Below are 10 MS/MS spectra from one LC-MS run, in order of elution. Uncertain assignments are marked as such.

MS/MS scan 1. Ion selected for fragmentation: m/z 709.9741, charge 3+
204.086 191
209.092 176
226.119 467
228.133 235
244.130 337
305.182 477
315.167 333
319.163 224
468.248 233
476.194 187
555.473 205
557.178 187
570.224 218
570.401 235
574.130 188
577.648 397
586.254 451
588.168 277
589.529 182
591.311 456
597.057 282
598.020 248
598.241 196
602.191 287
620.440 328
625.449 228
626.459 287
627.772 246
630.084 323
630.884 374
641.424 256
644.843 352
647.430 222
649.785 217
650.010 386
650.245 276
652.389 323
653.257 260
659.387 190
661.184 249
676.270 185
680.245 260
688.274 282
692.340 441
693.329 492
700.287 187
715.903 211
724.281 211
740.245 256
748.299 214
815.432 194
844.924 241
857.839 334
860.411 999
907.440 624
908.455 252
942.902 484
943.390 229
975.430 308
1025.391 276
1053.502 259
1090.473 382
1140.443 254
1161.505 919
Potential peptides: no peptide assigned
Precursor neutral mass: 2126.900 Da

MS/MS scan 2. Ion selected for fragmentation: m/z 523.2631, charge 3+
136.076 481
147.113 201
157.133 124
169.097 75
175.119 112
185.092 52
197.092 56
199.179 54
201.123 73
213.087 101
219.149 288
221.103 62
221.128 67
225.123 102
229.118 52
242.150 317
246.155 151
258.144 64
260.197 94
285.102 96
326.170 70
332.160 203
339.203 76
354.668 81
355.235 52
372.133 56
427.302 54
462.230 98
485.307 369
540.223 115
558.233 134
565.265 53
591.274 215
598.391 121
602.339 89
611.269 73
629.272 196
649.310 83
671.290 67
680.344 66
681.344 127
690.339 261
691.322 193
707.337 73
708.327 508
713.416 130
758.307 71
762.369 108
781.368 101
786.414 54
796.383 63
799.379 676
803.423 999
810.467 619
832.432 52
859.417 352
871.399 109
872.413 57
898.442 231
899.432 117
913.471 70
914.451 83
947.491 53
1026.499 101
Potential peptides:
1. M[Oxidation]HSSVAEPDLPLQK, 0.98
Cleavages seen: 9 of 13
Precursor neutral mass: 1566.767 Da
Peptide ends: one end was not made by the enzyme
Fragment ions: 147.113 y1, 221.103 b2-CH4SO, 258.144 y2-NH3, 285.102 b2, 326.170 internal-PDL, 339.203 internal-PLQ, 372.133 b3, 485.307 y4, 540.223 b5-H2O, 558.233 b5, 598.391 y5, 629.272 b6, 713.416 y6, 758.307 b7, 810.467 y7

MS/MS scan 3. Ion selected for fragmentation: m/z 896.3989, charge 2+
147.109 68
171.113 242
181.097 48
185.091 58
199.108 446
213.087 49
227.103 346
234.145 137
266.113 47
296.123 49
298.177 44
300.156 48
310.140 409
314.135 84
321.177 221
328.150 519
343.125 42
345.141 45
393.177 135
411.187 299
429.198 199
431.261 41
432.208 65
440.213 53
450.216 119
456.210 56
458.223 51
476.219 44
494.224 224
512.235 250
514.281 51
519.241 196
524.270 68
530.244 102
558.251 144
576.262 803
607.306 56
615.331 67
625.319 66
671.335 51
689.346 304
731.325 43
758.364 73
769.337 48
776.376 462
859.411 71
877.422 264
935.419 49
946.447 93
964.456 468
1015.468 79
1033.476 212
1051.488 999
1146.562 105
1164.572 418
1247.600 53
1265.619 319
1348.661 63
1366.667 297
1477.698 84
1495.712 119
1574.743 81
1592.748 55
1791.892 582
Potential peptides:
1. TPETTLSSTSLGS[Phospho]ESSK, 0.98
Cleavages seen: 7 of 16
Precursor neutral mass: 1790.783 Da
Fragment ions: 171.113 a2, 181.097 b2-H2O, 199.108 b2, 227.103 internal-PE, 234.145 y2, 300.156 a3, 310.140 b3-H2O, 321.177 y3, 328.150 b3, 411.187 b4-H2O, 429.198 b4, 432.208 y4-H2O, 450.216 y4, 512.235 b5-H2O, 519.241 y5-H3PO4, 530.244 b5, 576.262 y6-H3PO4, 625.319 b6-H2O, 689.346 y7-H3PO4, 776.376 y8-H3PO4, 877.422 y9-H3PO4, 964.456 y10-H3PO4, 1051.488 y11-H3PO4, 1164.572 y12-H3PO4, 1265.619 y13-H3PO4, 1366.667 y14-H3PO4, 1495.712 y15-H3PO4

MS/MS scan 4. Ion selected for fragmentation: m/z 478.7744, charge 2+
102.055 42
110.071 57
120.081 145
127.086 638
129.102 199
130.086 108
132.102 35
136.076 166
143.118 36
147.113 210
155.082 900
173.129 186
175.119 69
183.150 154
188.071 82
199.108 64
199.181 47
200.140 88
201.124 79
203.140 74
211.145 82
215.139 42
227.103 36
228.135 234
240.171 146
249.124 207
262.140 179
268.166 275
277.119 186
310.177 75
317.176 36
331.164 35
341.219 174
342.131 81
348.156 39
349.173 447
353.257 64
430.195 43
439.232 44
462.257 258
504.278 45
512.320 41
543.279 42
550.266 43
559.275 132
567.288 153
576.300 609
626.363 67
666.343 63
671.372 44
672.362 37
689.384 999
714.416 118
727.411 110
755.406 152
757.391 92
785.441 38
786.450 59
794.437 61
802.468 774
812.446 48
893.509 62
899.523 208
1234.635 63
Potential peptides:
1. GPLLNLSDK, 0.99
Cleavages seen: 8 of 8
Precursor neutral mass: 955.534 Da
Peptide ends: one end was not made by the enzyme
Fragment ions: 127.086 a2, 129.102 y1-H2O, 130.086 y1-NH3, 147.113 y1, 155.082 b2, 173.129 internal-LS-CO, 183.150 internal-PL-CO, 200.140 internal-LN-CO, 201.124 internal-LS, 211.145 internal-PL, 228.135 internal-LN, 240.171 a3, 262.140 y2, 268.166 b3, 331.164 y3-H2O, 341.219 internal-LLN, 349.173 y3, 430.195 internal-NLSD, 462.257 y4, 559.275 y5-NH3, 576.300 y5, 671.372 y6-H2O, 672.362 y6-NH3, 689.384 y6, 785.441 y7-NH3, 802.468 y7, 899.523 y8

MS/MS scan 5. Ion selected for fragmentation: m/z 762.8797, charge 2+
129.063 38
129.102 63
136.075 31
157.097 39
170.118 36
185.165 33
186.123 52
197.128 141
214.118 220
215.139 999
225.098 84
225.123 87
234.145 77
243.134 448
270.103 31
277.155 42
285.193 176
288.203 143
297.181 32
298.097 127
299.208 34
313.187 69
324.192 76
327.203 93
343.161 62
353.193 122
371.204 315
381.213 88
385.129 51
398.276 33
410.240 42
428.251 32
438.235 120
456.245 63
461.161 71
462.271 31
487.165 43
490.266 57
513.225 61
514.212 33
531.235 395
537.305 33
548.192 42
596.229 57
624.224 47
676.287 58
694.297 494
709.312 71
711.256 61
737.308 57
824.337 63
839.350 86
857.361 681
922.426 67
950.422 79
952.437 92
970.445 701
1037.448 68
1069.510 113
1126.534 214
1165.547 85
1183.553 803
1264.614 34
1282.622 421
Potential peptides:
1. EIVGGVLYYC[Carbamidomethyl]HSK, 0.75
Precursor neutral mass: 1523.745 Da
Fragment ions: 129.102 y1-H2O, 136.075 imm. Y, 157.097 internal-VG, 214.118 internal-VGG, 215.139 a2, 225.098 internal-HS, 225.123 b2-H2O, 234.145 y2, 243.134 b2, 270.103 internal-C[Carbamidomethyl]H-CO, 277.155 internal-LY, 298.097 internal-C[Carbamidomethyl]H, 313.187 internal-VGGV, 324.192 b3-H2O, 327.203 internal-IVGG, 353.193 y3-H2O, 371.204 y3, 381.213 b4-H2O, 385.129 internal-C[Carbamidomethyl]HS, 428.251 a5, 438.235 b5-H2O, 456.245 b5, 461.161 internal-YC[Carbamidomethyl]H, 487.165 internal-YYC[Carbamidomethyl], 513.225 y4-H2O, 514.212 y4-NH3, 531.235 y4, 537.305 b6-H2O, 548.192 internal-YC[Carbamidomethyl]HS, 624.224 internal-YYC[Carbamidomethyl]H, 676.287 y5-H2O, 694.297 y5, 839.350 y6-H2O, 857.361 y6, 952.437 y7-H2O, 970.445 y7, 1069.510 y8, 1126.534 y9, 1165.547 y10-H2O, 1183.553 y10, 1264.614 y11-H2O, 1282.622 y11

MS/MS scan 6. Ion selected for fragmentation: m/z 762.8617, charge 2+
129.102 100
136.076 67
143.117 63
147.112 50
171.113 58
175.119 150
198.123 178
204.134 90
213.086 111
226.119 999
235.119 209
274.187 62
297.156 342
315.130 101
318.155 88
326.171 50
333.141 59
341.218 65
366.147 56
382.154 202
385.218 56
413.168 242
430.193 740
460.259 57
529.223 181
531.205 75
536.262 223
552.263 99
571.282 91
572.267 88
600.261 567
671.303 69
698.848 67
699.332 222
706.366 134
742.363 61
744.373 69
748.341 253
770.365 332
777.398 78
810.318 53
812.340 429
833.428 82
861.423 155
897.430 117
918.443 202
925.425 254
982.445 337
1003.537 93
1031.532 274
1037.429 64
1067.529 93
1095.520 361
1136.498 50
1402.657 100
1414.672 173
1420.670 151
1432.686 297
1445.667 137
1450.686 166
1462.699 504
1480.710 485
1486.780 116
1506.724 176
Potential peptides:
1. AVPHM[Oxidation]FAPDIPQAD, 0.98
Cleavages seen: 7 of 13
Precursor neutral mass: 1523.709 Da
Peptide ends: one end was not made by the enzyme
Fragment ions: 143.117 a2, 171.113 b2, 297.156 internal-PQA, 315.130 y3-H2O, 326.171 internal-PDI, 333.141 y3, 366.147 internal-M[Oxidation]FA, 382.154 internal-PHM[Oxidation], 413.168 y4-NH3, 430.193 y4, 529.223 internal-PHM[Oxidation]F, 552.263 b5, 600.261 internal-PHM[Oxidation]FA, 699.332 b6, 706.366 b7-CH4SO, 770.365 b7, 918.443 b9-CH4SO, 982.445 b9, 1031.532 b10-CH4SO, 1067.529 a10, 1095.520 b10

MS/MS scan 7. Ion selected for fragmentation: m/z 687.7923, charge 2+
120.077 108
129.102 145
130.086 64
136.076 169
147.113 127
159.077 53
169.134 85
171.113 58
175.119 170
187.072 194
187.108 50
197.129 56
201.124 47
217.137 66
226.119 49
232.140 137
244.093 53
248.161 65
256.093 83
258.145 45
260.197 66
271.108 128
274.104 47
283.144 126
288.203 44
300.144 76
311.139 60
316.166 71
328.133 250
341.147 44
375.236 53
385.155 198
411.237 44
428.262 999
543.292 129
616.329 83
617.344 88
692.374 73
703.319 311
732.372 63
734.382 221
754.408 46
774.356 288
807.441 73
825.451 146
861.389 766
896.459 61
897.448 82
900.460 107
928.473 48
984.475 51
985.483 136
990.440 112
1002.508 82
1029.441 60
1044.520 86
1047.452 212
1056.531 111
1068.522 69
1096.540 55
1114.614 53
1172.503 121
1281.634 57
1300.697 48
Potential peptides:
1. C[Pyro-carbamidomethyl]ALGESAC[Carbamidomethyl]DPVGR, 0.70
Precursor neutral mass: 1373.570 Da
Fragment ions: 159.077 internal-SA, 169.134 internal-PV-CO, 171.113 internal-LG, 175.119 y1, 187.072 internal-GE, 197.129 internal-PV, 232.140 y2, 256.093 internal-GES-H2O, 274.104 internal-GES, 328.133 b3, 385.155 b4, 411.237 y4-NH3, 428.262 y4, 543.292 y5, 703.319 y6, 774.356 y7, 861.389 y8, 990.440 y9, 1029.441 y10-H2O, 1047.452 y10

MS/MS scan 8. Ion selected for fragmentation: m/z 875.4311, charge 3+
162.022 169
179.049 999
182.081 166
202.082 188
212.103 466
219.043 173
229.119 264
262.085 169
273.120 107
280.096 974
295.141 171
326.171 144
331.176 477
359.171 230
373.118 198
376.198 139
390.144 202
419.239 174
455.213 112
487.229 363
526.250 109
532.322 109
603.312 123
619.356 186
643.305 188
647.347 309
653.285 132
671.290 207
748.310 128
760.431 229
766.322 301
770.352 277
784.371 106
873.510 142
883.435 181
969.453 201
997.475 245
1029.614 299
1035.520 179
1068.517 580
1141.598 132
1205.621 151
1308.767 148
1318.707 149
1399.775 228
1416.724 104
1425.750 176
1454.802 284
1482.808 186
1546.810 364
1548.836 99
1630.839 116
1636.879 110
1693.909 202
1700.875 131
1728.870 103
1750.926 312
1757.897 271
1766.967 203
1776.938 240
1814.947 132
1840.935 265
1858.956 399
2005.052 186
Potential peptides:
1. IDLPAHLIRPIC[Carbamidomethyl]M[Oxidation]PGGTPGGFQTC[Carbamidomethyl], 0.98
Cleavages seen: 13 of 23
Precursor neutral mass: 2623.271 Da
Peptide ends: one end was not made by the enzyme
Fragment ions: 179.049 y1, 212.103 internal-PGG, 229.119 b2, 262.085 y2-H2O, 280.096 y2, 326.171 internal-DLP, 359.171 internal-PGGF, 390.144 y3-H2O, 419.239 internal-LPAH, 487.229 internal-PGGFQ, 532.322 internal-PAHLI, 619.356 a6, 647.347 b6, 748.310 y7-H2O, 760.431 b7, 766.322 y7, 873.510 b8, 1029.614 b9, 1035.520 b20^2, 1399.775 b12, 1482.808 b13-CH4SO, 1546.810 b13, 1636.879 b15-CH4SO, 1693.909 b16-CH4SO, 1700.875 b15, 1757.897 b16, 1840.935 b17-H2O, 1858.956 b17

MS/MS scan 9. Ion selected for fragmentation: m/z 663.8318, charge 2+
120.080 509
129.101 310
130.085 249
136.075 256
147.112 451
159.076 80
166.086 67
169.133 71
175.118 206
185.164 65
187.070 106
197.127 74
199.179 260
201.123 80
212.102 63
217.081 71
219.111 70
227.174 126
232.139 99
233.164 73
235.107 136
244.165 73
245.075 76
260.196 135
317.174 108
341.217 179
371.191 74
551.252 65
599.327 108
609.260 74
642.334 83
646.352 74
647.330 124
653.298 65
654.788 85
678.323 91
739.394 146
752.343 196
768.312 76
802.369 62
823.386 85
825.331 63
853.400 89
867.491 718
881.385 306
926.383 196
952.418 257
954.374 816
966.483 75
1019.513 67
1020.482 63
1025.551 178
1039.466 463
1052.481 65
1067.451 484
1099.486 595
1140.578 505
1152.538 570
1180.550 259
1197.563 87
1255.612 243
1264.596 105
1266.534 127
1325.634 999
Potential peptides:
1. ADDGTPFVELLK + a sodium ion in place of a proton (+21.982 Da) (site open), 0.90
Precursor neutral mass: 1325.649 Da
Fragment ions: 120.080 imm. F, 129.101 y1-H2O, 130.085 y1-NH3, 147.112 y1, 159.076 a2, 187.070 b2, 260.196 y2, 867.491 y7, 926.383 a9, 954.374 b9, 1025.551 y9, 1039.466 a10, 1067.451 b10, 1140.578 y10, 1180.550 b11, 1255.612 y11

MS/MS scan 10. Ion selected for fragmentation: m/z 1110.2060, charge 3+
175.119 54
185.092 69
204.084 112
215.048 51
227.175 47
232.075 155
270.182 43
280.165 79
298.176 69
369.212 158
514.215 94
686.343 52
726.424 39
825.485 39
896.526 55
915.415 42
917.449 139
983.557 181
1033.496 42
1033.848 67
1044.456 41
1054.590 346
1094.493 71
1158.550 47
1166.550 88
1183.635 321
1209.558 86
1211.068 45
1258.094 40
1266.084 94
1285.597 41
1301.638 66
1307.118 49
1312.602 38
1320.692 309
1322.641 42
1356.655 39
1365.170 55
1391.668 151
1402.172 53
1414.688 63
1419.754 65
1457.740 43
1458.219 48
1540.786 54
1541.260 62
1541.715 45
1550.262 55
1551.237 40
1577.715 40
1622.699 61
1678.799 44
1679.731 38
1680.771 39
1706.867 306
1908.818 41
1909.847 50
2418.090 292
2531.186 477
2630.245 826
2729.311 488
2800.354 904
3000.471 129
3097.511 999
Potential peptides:
1. AC[Carbamidomethyl]PSIAVVLSGC[Carbamidomethyl]GVNDGTEVHEASAVLSHITR and a sodium ion in place of a proton (+21.982 Da), position not fixed by the fragments, 0.90
Precursor neutral mass: 3327.596 Da
Fragment ions: 175.119 y1, 185.092 internal-PS, 204.084 a2, 232.075 b2, 270.182 internal-AVV, 280.165 internal-PSI-H2O, 298.176 internal-PSI, 369.212 internal-PSIA, 726.424 y6, 825.485 y7, 896.526 y8, 983.557 y9, 1054.590 y10, 1183.635 y11, 1209.558 y23^2, 1266.084 y24^2, 1307.118 y25-NH3^2, 1320.692 y12, 1356.655 y26-NH3^2, 1365.170 y26^2, 1391.668 y27-H2O^2, 1402.172 b28^2, 1419.754 y13, 1577.715 b31^2, 1622.699 b16, 1679.731 b17, 1706.867 y16, 1909.847 b19, 2418.090 y23, 2531.186 y24, 2630.245 y25, 2729.311 y26, 2800.354 y27, 3000.471 y29, 3097.511 y30

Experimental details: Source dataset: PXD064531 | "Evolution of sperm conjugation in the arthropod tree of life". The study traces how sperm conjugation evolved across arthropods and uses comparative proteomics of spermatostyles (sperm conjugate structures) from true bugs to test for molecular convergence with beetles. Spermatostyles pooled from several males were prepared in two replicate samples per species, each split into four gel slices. Experimental condition: organism: Cuerna striata; material: spermatostyles (pooled from several males); extract: SDS-PAGE gel slice, in-gel tryptic digest; fraction: gel slice 4. Proteolysis was carried out with trypsin. The measurements were made on Orbitrap Fusion Lumos.